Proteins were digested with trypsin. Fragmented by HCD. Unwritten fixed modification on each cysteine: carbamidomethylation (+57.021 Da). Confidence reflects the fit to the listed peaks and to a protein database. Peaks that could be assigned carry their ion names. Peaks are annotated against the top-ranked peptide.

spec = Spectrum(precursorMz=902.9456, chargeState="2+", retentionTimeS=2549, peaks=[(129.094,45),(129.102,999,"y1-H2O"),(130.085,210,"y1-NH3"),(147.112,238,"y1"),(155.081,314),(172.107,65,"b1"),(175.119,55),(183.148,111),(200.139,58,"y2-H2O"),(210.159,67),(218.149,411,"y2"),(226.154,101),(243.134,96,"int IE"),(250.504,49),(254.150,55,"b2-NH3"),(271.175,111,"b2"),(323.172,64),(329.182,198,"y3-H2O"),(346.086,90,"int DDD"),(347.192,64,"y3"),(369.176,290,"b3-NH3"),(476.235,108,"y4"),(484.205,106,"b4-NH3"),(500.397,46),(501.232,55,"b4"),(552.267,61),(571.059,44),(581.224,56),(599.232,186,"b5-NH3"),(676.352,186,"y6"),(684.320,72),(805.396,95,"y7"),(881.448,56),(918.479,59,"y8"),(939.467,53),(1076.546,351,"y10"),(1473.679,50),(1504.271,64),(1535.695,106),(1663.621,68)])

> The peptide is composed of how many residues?
The peptide is 16 residues long.

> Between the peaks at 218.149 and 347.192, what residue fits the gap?
That is a gap of 129.043, so it matches glutamate (E) (residue mass 129.043).

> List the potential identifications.
[Carbamyl]-KVDDDLGTIESLEEAK
Posterior probability: 0.99